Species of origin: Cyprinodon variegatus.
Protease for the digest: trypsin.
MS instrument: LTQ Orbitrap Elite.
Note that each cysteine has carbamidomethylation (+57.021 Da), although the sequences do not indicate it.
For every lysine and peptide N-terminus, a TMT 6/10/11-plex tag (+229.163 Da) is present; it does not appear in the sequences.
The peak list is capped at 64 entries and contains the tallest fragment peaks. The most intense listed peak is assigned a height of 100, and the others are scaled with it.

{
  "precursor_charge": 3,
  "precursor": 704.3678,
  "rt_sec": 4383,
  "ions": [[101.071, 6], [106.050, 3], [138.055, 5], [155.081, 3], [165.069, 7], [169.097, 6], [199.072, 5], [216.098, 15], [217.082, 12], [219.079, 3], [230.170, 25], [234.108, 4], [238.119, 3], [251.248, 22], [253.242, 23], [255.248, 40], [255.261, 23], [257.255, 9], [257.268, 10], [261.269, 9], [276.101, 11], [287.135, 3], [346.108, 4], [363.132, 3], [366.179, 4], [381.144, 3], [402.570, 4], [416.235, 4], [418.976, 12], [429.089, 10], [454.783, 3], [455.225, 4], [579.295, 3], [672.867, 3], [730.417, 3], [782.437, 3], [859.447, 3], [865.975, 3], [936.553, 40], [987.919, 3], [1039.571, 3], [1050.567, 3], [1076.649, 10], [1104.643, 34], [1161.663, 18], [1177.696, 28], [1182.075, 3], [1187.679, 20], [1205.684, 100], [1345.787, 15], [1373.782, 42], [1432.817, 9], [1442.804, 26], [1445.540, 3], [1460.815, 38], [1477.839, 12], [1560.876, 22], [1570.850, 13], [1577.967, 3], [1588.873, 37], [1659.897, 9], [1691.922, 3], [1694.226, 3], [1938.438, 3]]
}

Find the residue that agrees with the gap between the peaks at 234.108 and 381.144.
The gap amounts to 147.036; the matching residue is methionine (M) with oxidation at residue mass 147.035.

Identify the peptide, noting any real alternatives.
GEYKPATPASQAAM[+15.9949]QS (confidence 0.99)

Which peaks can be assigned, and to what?
b7+ 1205.684
b9+ 1373.782
b4+ 936.553
b10+ 1460.815
b11+ 1588.873
b6+ 1104.643
a7+ 1177.696
b10-H2O+ 1442.804
intact tag 230.170
a11+ 1560.876
b7-H2O+ 1187.679
y2-H2O+ 216.098
a9+ 1345.787
b11-H2O+ 1570.850
y2-NH3+ 217.082
internal M[+15.9949]Q 276.101
a6+ 1076.649
b12+ 1659.897
a10+ 1432.817
internal PA 169.097
immonium Q 101.071
y2+ 234.108
b2+ 416.235
internal PASQA 455.225
y1+ 106.050
b3+ 579.295
y3-H2O+ 363.132
b13++ 865.975
internal AM[+15.9949] 219.079
internal ASQ 287.135
y3+ 381.144